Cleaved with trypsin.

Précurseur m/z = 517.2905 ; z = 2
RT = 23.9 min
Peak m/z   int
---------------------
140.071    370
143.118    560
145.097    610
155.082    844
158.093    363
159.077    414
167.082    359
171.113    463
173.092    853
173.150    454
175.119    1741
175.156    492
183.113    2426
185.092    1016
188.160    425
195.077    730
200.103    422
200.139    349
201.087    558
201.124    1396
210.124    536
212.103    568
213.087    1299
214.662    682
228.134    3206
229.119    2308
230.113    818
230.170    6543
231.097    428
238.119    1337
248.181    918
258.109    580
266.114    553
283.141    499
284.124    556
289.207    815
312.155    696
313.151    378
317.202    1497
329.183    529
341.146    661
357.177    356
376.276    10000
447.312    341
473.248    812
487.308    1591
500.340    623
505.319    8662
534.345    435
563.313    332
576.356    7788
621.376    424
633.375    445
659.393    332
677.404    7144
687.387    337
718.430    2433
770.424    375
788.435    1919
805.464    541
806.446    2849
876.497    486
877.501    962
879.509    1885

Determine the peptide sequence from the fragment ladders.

The neutral mass of the precursor (m/z 517.2905, 2+) is 1032.566 Da.

With water plus a proton (19.018) as the starting point, the y ladder from the C-terminus reads:
y1 376.276: +357.258 = K(+229.16)
y2 505.319: +129.043 = E
y3 576.356: +71.037 = A
y4 677.404: +101.048 = T
y5 806.446: +129.042 = E
The last y ion falls 227.13 short of MH+, which corresponds to a gap that fits A + R, or L/I + N, or Q + V (order open)

Start at 1.007 (a proton) and follow the b series from the N-terminus:
b? 228.134: +227.127 = a gap that fits A + R, or L/I + N, or Q + V (order open)
b? 357.177: +129.043 = E

Reading, N- to C-terminus: (227.127 Da)ETAEK(tmt) (unresolved stretches are given as masses).

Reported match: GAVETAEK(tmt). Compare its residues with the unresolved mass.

227.127 = GAV (calculated 227.127)
The whole peptide comes to 1032.565 Da, against 1032.566 measured.

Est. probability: 0.99
Labelled peaks: 143.118 -> internal AV-CO | 145.097 -> internal TA-CO | 155.082 -> internal TA-H2O | 171.113 -> internal AV | 173.092 -> internal TA | 200.139 -> a3 | 201.087 -> internal AE | 201.124 -> internal VE-CO | 210.124 -> b3-H2O | 213.087 -> internal ET-H2O | 228.134 -> b3 | 229.119 -> internal VE | 230.170 -> intact tag | 231.097 -> internal ET | 329.183 -> a4 | 357.177 -> b4 | 376.276 -> y1 | 487.308 -> y2-H2O | 505.319 -> y2 | 576.356 -> y3 | 659.393 -> y4-H2O | 677.404 -> y4 | 788.435 -> y5-H2O | 806.446 -> y5